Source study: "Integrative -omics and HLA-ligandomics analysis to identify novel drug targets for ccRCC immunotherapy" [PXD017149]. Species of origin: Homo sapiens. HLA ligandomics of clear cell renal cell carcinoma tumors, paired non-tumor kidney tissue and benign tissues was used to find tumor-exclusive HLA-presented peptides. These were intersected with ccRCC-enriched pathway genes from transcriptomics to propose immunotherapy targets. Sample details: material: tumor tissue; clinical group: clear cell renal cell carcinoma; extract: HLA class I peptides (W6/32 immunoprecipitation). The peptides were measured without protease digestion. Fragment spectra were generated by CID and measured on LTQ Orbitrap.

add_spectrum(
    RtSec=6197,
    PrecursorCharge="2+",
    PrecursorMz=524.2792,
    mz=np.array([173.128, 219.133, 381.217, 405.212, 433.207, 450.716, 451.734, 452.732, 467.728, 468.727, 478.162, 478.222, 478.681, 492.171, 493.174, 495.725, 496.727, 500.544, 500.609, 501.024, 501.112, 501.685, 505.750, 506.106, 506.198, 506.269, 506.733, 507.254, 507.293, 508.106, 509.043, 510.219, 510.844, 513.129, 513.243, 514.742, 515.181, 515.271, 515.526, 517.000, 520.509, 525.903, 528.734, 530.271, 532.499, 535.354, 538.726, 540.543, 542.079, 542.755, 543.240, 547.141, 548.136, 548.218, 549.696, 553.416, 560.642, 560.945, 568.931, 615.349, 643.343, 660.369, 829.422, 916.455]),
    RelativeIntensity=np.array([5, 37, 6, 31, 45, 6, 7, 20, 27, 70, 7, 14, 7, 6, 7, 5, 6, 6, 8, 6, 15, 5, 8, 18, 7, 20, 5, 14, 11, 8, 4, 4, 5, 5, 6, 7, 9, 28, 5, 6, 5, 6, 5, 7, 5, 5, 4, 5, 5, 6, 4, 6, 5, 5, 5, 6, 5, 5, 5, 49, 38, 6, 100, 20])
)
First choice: FGIDPIWSL
Assignment confidence: 99%
Modifications: none
Chemical formula: C52H74N10O13
Theoretical neutral mass: 1046.5437 Da
Matched intensity: 42%
Bond coverage: 4 of 8
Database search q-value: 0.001
Order not shown by the fragments: F1-D4, P5-I6
Ions assigned:
219.133 → y2
405.212 → y3
615.349 → y5
433.207 → b4
643.343 → b6
829.422 → b7
916.455 → b8
515.271 → parent-H2O^2+